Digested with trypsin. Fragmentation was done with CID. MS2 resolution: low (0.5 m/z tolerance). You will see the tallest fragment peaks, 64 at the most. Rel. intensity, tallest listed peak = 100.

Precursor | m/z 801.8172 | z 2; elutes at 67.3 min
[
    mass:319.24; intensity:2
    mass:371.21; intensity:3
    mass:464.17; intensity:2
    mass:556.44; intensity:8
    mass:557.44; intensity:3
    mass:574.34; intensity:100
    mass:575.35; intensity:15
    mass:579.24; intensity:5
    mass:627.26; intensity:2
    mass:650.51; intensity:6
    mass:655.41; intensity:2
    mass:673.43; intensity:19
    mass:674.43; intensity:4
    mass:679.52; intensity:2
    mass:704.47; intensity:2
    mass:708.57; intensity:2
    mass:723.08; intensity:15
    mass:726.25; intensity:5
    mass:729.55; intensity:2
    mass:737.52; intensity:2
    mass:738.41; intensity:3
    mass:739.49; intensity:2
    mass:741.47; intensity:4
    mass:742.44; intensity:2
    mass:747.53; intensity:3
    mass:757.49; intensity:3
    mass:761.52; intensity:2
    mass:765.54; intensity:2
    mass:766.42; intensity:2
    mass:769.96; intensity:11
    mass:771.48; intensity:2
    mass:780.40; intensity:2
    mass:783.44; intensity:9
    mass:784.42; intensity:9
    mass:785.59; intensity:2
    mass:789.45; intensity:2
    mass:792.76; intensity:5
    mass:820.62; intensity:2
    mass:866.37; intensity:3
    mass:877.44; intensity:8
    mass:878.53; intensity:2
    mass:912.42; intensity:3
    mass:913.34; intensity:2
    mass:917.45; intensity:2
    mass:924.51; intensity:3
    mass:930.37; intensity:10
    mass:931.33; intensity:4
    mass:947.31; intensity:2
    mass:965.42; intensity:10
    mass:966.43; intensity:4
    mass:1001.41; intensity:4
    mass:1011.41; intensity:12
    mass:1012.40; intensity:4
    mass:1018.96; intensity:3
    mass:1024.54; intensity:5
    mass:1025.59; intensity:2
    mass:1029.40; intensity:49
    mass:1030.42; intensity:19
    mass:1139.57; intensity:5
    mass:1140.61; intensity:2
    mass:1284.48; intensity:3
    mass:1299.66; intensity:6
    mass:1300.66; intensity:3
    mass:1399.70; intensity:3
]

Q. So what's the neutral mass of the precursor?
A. Using (m/z − 1.00728) × 2, the mass is 1601.620 Da.

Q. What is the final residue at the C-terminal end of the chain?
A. K = lysine.

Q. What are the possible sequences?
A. C[Carbamidomethyl]E[Methyl]C[Carbamidomethyl]DM[Oxidation]GFVPSADGK 0.90

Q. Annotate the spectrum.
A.
y6+: 574.34
b8+: 1029.40
b8+ isotope: 1030.42
y7+: 673.43
y6+ isotope: 575.35
b8-H2O+: 1011.41
b7+: 930.37
b6+: 783.44
y6-H2O+: 556.44
y9+: 877.44
y12+: 1299.66
y12++: 650.51
y10+: 1024.54
b5+: 726.25
y11+: 1139.57
b4+: 579.24
y7+ isotope: 674.43
b7+ isotope: 931.33
a8+: 1001.41
b8-H2O+ isotope: 1012.40
b12+: 1399.70
y12+ isotope: 1300.66
y6-H2O+ isotope: 557.44
b7-H2O+: 912.42
b11+: 1284.48
b3+: 464.17
y10+ isotope: 1025.59
y9+ isotope: 878.53
y3+: 319.24
y11+ isotope: 1140.61
y8+: 820.62
y7-H2O+: 655.41

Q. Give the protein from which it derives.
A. Fibrillin-1 (FBN1, P35555), residues 1429 to 1442.

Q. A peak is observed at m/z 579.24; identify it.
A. The ion b4+ gives the peak at m/z 579.24; it corresponds to the first 4 residues (CECD), charge 1+.